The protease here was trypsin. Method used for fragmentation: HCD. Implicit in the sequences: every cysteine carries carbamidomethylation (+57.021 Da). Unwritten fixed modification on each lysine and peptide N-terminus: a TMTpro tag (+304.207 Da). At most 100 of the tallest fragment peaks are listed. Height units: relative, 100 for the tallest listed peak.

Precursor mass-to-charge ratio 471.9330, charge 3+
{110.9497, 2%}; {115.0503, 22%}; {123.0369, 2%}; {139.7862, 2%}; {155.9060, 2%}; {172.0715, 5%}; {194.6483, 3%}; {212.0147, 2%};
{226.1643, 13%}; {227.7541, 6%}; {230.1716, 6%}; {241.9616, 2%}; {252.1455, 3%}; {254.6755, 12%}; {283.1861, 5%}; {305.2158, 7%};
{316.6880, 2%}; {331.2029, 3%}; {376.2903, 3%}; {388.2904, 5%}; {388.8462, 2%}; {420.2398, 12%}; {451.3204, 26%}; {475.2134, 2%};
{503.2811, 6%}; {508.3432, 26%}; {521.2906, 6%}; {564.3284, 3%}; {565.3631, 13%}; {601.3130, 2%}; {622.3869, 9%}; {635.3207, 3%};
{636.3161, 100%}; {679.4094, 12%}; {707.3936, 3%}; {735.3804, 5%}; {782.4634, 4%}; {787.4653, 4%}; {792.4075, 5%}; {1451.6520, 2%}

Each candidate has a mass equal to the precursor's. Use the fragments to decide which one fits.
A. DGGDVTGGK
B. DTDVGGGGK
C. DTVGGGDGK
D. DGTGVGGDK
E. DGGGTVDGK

DTDVGGGGK, listed as B. Count of matched b and y ions: 7 for A, 13 for B, 6 for C, 4 for D and 5 for E.

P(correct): 99%
Matched peaks: 451.3204 is y1 | 226.1643 is y1^2 | 508.3432 is y2 | 254.6755 is y2^2 | 565.3631 is y3 | 283.1861 is y3^2 | 622.3869 is y4 | 679.4094 is y5 | 420.2398 is b1 | 521.2906 is b2 | 636.3161 is b3 | 735.3804 is b4 | 792.4075 is b5 | 503.2811 is b2-H2O | 707.3936 is parent^2 | 115.0503 is GG internal | 172.0715 is GGG internal | 305.2158 is whole tag